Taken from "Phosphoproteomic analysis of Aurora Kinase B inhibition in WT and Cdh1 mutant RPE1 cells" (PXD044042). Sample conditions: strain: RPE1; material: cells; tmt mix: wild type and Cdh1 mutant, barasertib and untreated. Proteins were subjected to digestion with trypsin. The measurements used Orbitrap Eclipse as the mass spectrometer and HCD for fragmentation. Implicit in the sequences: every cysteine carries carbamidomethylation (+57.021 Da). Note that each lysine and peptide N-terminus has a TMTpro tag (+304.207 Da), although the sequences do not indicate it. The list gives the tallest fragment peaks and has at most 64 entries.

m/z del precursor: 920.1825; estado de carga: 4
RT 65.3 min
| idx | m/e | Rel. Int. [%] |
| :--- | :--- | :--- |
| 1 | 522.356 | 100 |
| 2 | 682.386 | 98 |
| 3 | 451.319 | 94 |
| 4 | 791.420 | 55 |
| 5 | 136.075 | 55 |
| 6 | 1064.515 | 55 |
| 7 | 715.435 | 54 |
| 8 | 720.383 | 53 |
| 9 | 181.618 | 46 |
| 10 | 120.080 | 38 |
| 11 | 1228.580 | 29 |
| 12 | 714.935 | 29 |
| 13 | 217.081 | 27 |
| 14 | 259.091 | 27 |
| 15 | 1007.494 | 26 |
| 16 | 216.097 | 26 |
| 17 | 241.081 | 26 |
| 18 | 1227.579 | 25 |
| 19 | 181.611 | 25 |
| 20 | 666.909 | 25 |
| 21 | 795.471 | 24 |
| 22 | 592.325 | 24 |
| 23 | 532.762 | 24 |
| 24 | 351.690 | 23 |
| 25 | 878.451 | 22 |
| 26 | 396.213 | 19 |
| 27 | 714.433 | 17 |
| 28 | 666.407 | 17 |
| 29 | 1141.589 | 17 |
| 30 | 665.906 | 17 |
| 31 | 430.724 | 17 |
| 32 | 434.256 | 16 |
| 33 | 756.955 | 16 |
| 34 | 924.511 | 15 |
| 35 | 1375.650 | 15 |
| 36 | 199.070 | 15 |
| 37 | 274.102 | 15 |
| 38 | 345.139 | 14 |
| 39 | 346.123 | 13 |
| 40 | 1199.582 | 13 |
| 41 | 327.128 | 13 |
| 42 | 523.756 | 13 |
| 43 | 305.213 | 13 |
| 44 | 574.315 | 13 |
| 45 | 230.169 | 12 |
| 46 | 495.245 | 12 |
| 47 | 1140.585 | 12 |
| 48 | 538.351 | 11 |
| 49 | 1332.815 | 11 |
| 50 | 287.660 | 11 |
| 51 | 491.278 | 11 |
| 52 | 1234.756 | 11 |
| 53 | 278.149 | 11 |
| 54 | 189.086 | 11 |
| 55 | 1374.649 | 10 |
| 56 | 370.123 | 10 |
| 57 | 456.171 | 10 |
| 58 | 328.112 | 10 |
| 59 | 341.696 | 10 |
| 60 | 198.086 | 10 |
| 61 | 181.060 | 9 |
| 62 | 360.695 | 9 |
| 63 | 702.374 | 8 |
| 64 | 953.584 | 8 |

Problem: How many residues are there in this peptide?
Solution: 27 residues long.

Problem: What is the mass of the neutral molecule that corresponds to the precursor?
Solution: Take the m/z, subtract 1.00728, multiply what remains by 4, and you get 3676.701 Da.

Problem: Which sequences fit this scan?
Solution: EGTQASEGYFSQSQEEEFAQSEELCAK (99%)

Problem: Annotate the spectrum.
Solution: 451.319 = y1 +K | 522.356 = y2 +A | 682.386 = y3 +C | 341.696 = y3 2+ | 795.471 = y4 +L | 924.511 = y5 +E | 1140.585 = y7 +SE | 434.256 = b1 +E | 491.278 = b2 +G | 592.325 = b3 +T | 720.383 = b4 +Q | 791.420 = b5 +A | 878.451 = b6 +S | 1007.494 = b7 +E | 1064.515 = b8 +G | 1227.579 = b9 +Y | 1374.649 = b10 +F | 574.315 = b3-H2O | 702.374 = b4-H2O | 1199.582 = a9 | 189.086 = SE-CO internal | 198.086 = SQ-H2O internal | 199.070 = SE-H2O internal | 216.097 = SQ internal | 217.081 = SE internal | 241.081 = EE-H2O internal | 259.091 = EE internal | 274.102 = SEG internal | 327.128 = SQE-H2O internal | 328.112 = SEE-H2O internal | 345.139 = SQE internal | 346.123 = SEE internal | 120.080 = F immonium | 136.075 = Y immonium | 305.213 = tag ion | 1228.580 = b9 M+1 | 1375.650 = b10 M+1

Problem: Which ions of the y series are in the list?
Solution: y1, y2, y3, y4, y5 and y7.

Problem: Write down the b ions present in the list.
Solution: b1, b2, b3, b4, b5, b6, b7, b8, b9 and b10.